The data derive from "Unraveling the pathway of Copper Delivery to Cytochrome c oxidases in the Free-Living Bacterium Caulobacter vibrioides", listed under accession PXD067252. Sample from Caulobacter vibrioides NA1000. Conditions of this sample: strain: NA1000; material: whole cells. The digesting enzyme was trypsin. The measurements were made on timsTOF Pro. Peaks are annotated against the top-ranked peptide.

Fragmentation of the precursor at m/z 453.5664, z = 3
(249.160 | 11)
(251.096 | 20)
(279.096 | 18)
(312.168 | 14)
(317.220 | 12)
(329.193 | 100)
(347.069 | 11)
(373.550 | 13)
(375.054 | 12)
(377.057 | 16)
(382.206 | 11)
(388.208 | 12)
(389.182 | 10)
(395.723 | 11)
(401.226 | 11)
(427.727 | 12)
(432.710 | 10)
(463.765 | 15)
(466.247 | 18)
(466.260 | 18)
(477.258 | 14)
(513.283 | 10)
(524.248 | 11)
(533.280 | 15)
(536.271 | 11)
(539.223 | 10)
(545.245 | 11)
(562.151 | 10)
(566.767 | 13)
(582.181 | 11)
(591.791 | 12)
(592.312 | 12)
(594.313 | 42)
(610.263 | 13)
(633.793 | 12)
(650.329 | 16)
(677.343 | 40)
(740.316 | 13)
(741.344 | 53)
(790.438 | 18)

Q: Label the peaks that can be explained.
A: 329.193 (y3+), 741.344 (y6+), 594.313 (y5+), 466.247 (y4+), 312.168 (y3-NH3+), 566.767 (y9++)

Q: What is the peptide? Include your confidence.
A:
- LLDYLM[Oxidation]QHPGR - confident, 99%

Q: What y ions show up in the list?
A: y3, y4, y5, y6 and y9.

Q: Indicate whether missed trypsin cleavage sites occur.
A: No missed cleavages.

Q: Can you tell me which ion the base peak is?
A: At m/z 329.193: y3+, corresponding to the last 3 residues (PGR), charge 1+.

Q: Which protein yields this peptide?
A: Phosphate regulon transcriptional regulatory protein PhoB (phoB, A0A0H3C4Z4), residues 162 to 172.